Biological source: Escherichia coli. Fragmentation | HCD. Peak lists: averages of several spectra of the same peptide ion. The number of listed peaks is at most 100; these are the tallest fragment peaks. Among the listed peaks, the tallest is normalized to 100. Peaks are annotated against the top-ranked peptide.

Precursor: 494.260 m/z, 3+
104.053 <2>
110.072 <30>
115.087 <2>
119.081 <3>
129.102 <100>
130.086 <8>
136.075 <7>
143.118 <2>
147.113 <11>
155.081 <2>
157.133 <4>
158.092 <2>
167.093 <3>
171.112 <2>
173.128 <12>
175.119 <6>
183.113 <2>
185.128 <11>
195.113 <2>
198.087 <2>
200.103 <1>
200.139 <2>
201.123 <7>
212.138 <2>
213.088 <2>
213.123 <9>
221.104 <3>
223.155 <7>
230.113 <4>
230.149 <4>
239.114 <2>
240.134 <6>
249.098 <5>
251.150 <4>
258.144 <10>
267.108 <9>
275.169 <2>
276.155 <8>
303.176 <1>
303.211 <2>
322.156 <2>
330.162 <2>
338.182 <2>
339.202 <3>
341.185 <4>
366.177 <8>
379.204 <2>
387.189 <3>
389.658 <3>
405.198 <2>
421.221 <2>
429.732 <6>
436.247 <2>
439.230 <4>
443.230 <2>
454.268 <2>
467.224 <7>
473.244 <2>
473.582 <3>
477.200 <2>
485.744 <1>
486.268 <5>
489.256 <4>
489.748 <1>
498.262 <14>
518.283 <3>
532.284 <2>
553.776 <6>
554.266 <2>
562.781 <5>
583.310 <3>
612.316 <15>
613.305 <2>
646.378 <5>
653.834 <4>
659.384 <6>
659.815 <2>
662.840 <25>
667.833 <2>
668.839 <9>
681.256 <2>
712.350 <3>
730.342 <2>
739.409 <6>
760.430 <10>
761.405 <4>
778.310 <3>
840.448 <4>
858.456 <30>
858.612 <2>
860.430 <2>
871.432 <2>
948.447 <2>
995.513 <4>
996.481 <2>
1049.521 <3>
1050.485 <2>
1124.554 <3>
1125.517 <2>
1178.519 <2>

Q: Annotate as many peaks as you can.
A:
110.072 immonium H
129.102 a1
130.086 y1-NH3
147.113 y1
173.128 int. TV-CO
183.113 int. TV-H2O
201.123 int. TV
213.088 int. PD
230.149 a2
239.114 int. EH-CO
240.134 b2-H2O
249.098 int. EH-H2O
258.144 b2
267.108 int. EH
276.155 y2
330.162 int. TVE
339.202 b3-H2O
341.185 int. PDK
366.177 int. VEH
387.189 y3-H2O
405.198 y3
421.221 y7-NH3^2
429.732 y7^2
454.268 int. PDKL
467.224 int. TVEH
473.244 b8-H2O^2
489.256 y8-H2O^2
489.748 y8-NH3^2
498.262 y8^2
518.283 y4
553.776 y9-H2O^2
554.266 y9-NH3^2
562.781 y9^2
583.310 int. PDKLE
612.316 y10^2
646.378 y5
653.834 y11-H2O^2
662.840 y11^2
667.833 b11^2
712.350 int. PDKLEE
761.405 y6
840.448 y7-H2O
858.456 y7
995.513 y8
1124.554 y9

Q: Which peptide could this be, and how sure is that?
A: (cam)-VTVEHPDKLEEK (confidence 99%)

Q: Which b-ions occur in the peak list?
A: b2 and b11.

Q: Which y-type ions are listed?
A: y1, y2, y3, y4, y5, y6, y7, y8, y9, y10 and y11.